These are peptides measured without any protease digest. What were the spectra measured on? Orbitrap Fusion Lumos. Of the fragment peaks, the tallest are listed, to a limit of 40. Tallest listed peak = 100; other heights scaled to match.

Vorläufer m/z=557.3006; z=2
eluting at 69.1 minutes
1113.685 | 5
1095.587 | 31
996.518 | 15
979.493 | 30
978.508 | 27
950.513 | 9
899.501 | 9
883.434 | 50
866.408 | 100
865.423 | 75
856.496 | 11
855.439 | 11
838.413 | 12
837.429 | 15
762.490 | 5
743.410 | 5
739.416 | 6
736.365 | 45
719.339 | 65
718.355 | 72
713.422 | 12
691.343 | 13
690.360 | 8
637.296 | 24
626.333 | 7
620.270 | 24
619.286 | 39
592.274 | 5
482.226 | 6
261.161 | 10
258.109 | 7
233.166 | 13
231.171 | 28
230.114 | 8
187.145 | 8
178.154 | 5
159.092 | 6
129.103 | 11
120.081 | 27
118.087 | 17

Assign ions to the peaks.
b7-NH3 = 866.408; b7-H2O = 865.423; b6-H2O = 718.355; b6-NH3 = 719.339; b7 = 883.434; b6 = 736.365; b5-H2O = 619.286; b8-NH3 = 979.493; y2 = 231.171; b8-H2O = 978.508; immonium F = 120.081; b5-NH3 = 620.270; b5 = 637.296; y1 = 118.087; b8 = 996.518; int FL-CO = 233.166; y7 = 856.496; a7 = 855.439; int FL = 261.161; a2 = 230.114; b2 = 258.109; b4-H2O = 482.226; y6 = 743.410

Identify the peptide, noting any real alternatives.
QEIEHVFLV
P(correct): 0.99
Other candidates: none in contention

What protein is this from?
Serine/threonine-protein kinase 32C (STK32C, Q86UX6), residues 146 to 154.